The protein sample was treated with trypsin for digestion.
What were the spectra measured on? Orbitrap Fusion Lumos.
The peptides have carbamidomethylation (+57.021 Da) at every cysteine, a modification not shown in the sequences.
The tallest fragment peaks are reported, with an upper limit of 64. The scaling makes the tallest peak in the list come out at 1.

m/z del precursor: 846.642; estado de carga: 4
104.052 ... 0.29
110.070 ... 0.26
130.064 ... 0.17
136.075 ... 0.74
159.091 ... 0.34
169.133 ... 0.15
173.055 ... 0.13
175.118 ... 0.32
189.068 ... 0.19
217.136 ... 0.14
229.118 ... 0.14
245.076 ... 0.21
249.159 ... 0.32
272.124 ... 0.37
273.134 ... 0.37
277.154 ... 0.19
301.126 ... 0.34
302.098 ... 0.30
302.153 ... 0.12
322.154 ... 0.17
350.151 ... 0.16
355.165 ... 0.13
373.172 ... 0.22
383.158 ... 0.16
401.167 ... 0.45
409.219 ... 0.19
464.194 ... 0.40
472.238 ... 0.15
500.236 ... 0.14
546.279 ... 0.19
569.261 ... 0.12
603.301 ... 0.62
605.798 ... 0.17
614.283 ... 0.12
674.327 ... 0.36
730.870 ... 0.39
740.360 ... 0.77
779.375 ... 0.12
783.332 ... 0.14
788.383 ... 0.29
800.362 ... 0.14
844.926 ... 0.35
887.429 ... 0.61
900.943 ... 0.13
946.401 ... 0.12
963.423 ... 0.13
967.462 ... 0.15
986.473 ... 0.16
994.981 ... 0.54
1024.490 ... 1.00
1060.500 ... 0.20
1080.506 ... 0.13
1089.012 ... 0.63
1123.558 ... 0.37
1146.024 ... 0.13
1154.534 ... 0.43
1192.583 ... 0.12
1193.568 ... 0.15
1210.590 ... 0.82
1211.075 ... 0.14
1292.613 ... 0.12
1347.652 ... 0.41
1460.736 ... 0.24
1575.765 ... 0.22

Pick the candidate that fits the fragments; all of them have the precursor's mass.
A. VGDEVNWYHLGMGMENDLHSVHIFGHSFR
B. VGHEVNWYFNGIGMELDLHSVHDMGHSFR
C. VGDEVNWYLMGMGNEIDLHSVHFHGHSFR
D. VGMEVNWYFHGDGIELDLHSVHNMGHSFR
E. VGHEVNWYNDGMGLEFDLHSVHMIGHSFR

Answer: C

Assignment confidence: 0.99
Interpreted peaks: 104.052 [M immonium], 110.070 [H immonium], 136.075 [Y immonium], 159.091 [W immonium], 173.055 [int(GD)], 175.118 [y1+], 189.068 [int(MG)], 229.118 [int(EV)], 245.076 [int(DE)], 249.159 [int(YL-CO)], 272.124 [b3+], 277.154 [int(YL)], 302.098 [int(GDE)], 302.153 [y5++], 322.154 [int(WY-CO)], 350.151 [int(WY)], 373.172 [a4+], 383.158 [b4-H2O+], 401.167 [b4+], 409.219 [y3+], 464.194 [int(NWY)], 472.238 [a5+], 500.236 [b5+], 546.279 [y4+], 603.301 [y5+], 605.798 [y10++], 614.283 [b6+], 674.327 [y11++], 730.870 [y12++], 740.360 [y6+], 779.375 [y13-H2O++], 783.332 [b7-NH3+], 788.383 [y13++], 800.362 [b7+], 844.926 [y14++], 887.429 [y7+], 946.401 [b8-NH3+], 963.423 [b8+], 986.473 [y17-NH3++], 994.981 [y17++], 1024.490 [y8+], 1060.500 [y18++], 1080.506 [y19-NH3++], 1089.012 [y19++], 1123.558 [y9+], 1146.024 [y20-NH3++], 1154.534 [y20++], 1192.583 [y10-H2O+], 1193.568 [y10-NH3+], 1210.590 [y10+], 1211.075 [y21++], 1292.613 [y22++], 1347.652 [y11+], 1460.736 [y12+], 1575.765 [y13+]